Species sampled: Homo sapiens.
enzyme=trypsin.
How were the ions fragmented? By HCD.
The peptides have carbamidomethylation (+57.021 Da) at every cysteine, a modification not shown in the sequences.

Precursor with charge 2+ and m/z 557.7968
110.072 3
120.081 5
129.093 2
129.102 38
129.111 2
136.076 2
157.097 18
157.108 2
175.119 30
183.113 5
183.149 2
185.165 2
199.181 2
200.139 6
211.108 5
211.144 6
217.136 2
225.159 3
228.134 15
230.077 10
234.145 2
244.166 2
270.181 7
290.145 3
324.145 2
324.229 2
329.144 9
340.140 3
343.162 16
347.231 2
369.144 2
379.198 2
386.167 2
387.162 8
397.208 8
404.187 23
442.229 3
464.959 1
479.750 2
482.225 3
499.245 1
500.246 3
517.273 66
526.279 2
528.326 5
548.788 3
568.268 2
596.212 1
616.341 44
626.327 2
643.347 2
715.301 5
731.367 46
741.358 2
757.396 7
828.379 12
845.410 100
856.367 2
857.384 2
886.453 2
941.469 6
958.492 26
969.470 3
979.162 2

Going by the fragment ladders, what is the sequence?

With a charge of 2+, the precursor at m/z 557.7968 amounts to 1113.579 Da as a neutral molecule.

y series, read from the C-terminus, beginning at water plus a proton (19.018):
y1 175.119: +156.101 = R
y2 290.145: +115.026 = D
y3 404.187: +114.042 = N
y4 517.273: +113.086 = L/I
y5 616.341: +99.068 = V
y6 731.367: +115.026 = D
y7 845.410: +114.043 = N
y8 958.492: +113.082 = L/I
Whole peptide (MH+) minus the last y ion: 156.09 = a mass that would fit R, or G + V

From a start of one proton (1.007), the b ions read from the N-terminal end:
b? 157.097: +156.090 = a mass that would fit R, or G + V
b? 270.181: +113.084 = L/I
b? 499.245: +229.064 = a mass that would fit D + N

Putting the steps together: (156.090 Da)LNDVLNDR. This is not a full sequence. Mass does not tell L from I, so L stands for either.

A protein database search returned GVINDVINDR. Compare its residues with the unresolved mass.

- GV: calculated 156.090, observed 156.090
Total: 1113.578 Da calculated, 1113.579 Da from the precursor.

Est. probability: 0.99
Explained peaks: 845.41 y7; 517.27 y4; 731.37 y6; 616.34 y5; 129.10 a2; 175.12 y1; 958.49 y8; 404.19 y3; 157.10 b2; 343.16 internal IND; 228.13 internal IN; 828.38 y7-NH3; 230.08 internal ND; 329.14 internal NDV; 387.16 y3-NH3; 270.18 b3; 200.14 internal IN-CO; 941.47 y8-NH3; 442.23 internal VIND; 500.25 y4-NH3; 290.15 y2; 548.79 prec-H2O++; 482.23 b5-NH3; 157.11 y1-H2O; 479.75 y8++; 499.25 b5